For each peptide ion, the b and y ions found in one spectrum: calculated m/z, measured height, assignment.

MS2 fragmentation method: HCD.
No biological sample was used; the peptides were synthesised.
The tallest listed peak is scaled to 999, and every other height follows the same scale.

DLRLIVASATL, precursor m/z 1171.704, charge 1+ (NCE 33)
229.118 / 75 "b2"
385.219 / 162 "b3"
498.303 / 75 "b4"
611.388 / 76 "b5"
781.493 / 77 "b7"
939.562 / 40 "b9"
943.594 / 127 "y9"
1040.610 / 100 "b10"
1056.678 / 999 "y10"

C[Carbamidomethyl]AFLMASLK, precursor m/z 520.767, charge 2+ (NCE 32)
147.113 / 538 "y1"
232.075 / 473 "b2"
260.197 / 371 "y2"
347.229 / 180 "y3"
379.143 / 264 "b3"
418.266 / 158 "y4"
549.307 / 319 "y5"
662.391 / 360 "y6"
809.459 / 999 "y7"
880.496 / 212 "y8"

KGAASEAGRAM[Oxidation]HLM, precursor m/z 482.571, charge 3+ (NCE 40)
110.071 / 999 "imm H"
150.058 / 199 "y1"
186.124 / 63 "b2"
257.161 / 59 "b3"
263.142 / 226 "y2"
328.198 / 61 "b4"
400.201 / 82 "y3"
415.230 / 37 "b5"
451.720 / 17 "y8^2"
516.242 / 22 "y9^2"
523.756 / 233 "b11^2"
544.273 / 71 "b6"
559.758 / 28 "y10^2"
592.285 / 200 "b12^2"
595.276 / 24 "y11^2"
659.306 / 40 "y13^2"
672.331 / 34 "b8"
831.396 / 35 "y7"
902.434 / 46 "y8"
1031.476 / 21 "y9"
1046.505 / 47 "b11"
1118.508 / 19 "y10"

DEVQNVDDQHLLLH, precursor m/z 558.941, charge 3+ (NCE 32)
156.077 / 921 "y1"
245.077 / 999 "b2"
269.161 / 181 "y2"
316.698 / 17 "y5^2"
344.145 / 93 "b3"
380.727 / 20 "y6^2"
382.245 / 127 "y3"
438.240 / 63 "y7^2"
495.329 / 104 "y4"
495.754 / 192 "y8^2"
545.288 / 137 "y9^2"
602.309 / 236 "y10^2"
632.388 / 108 "y5"
666.339 / 60 "y11^2"
715.873 / 73 "y12^2"
760.446 / 38 "y6"
875.473 / 72 "y7"
990.500 / 179 "y8"
1089.569 / 45 "y9"
1203.612 / 61 "y10"

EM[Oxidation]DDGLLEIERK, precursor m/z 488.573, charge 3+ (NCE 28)
147.113 / 14 "y1"
152.111 / 18 "y2^2"
273.174 / 68 "y4^2"
277.085 / 13 "b2"
303.214 / 62 "y2"
337.695 / 56 "y5^2"
394.237 / 146 "y6^2"
432.257 / 109 "y3"
450.779 / 39 "y7^2"
479.290 / 284 "y8^2"
536.803 / 199 "y9^2"
545.341 / 213 "y4"
564.161 / 30 "b5"
594.317 / 999 "y10^2"
667.835 / 49 "y11^2"
674.383 / 301 "y5"
677.245 / 58 "b6"
787.467 / 153 "y6"
919.371 / 6 "b8"
957.573 / 12 "y8"

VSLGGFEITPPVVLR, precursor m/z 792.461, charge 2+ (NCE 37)
175.119 / 204 "y1"
187.108 / 130 "b2"
288.203 / 75 "y2"
357.213 / 28 "b4"
387.271 / 55 "y3"
414.235 / 19 "b5"
583.393 / 80 "y5"
680.445 / 999 "y6"
781.493 / 709 "y7"
894.577 / 506 "y8"
1023.620 / 399 "y9"
1170.688 / 144 "y10"
1227.710 / 157 "y11"
1284.731 / 281 "y12"

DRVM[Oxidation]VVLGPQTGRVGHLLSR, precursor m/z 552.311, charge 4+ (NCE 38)
175.119 / 221 "y1"
228.138 / 11 "y6^3"
259.623 / 173 "b4^2"
262.151 / 45 "y2"
272.135 / 26 "b2"
309.157 / 50 "b5^2"
313.193 / 34 "y5^2"
313.195 / 34 "y8^3"
341.703 / 6 "y6^2"
358.692 / 33 "b6^2"
371.204 / 116 "b3"
375.235 / 104 "y3"
415.234 / 7 "b7^2"
440.921 / 211 "y12^3"
459.928 / 92 "y13^3"
469.288 / 9 "y8^2"
497.623 / 9 "y14^3"
497.799 / 115 "y9^2"
518.239 / 427 "b4"
548.323 / 388 "y10^2"
612.352 / 390 "y11^2"
617.308 / 606 "b5"
625.378 / 42 "y5"
660.878 / 528 "y12^2"
682.399 / 52 "y6"
689.389 / 999 "y13^2"
713.385 / 15 "b13^2"
716.376 / 315 "b6"
745.931 / 639 "y14^2"
781.468 / 43 "y7"
791.430 / 30 "b15^2"
795.465 / 68 "y15^2"
829.460 / 71 "b7"
845.000 / 11 "y16^2"
859.960 / 13 "b16^2"
886.482 / 92 "b8"